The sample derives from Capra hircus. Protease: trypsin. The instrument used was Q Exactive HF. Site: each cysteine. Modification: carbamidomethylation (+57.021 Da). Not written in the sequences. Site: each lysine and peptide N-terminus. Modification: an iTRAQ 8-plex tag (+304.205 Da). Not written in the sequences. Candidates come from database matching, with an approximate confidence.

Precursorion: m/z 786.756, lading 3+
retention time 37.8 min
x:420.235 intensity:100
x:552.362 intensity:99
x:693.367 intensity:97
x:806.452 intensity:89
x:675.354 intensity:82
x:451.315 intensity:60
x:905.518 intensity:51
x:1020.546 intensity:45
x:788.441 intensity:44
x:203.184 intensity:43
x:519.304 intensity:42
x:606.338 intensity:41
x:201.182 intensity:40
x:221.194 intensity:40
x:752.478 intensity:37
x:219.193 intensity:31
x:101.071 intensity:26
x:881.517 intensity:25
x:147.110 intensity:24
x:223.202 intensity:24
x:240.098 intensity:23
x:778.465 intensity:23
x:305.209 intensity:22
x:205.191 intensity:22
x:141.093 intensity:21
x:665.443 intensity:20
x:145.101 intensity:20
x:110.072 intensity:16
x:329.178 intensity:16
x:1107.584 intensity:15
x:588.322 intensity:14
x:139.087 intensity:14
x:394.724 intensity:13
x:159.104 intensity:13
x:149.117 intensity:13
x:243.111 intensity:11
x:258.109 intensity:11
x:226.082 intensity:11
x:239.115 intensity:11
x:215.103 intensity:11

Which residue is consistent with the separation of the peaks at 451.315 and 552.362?
The gap amounts to 101.047; the matching residue is threonine (T) at residue mass 101.048.

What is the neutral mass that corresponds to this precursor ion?
Multiplying (m/z − 1.00728) by 3 gives a neutral mass of 2357.246 Da.

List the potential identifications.
DVSSIVDSNQQESITK
ID confidence: 0.99

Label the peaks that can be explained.
451.315 is y1 +K, 552.362 is y2 +T, 665.443 is y3 +I, 752.478 is y4 +S, 881.517 is y5 +E, 420.235 is b1 +D, 519.304 is b2 +V, 606.338 is b3 +S, 693.367 is b4 +S, 806.452 is b5 +I, 905.518 is b6 +V, 1020.546 is b7 +D, 1107.584 is b8 +S, 588.322 is b3-H2O, 675.354 is b4-H2O, 788.441 is b5-H2O, 215.103 is int VD, 240.098 is int QE-H2O, 258.109 is int QE, 101.071 is imm(Q), 305.209 is cleaved tag

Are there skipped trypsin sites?
None were missed.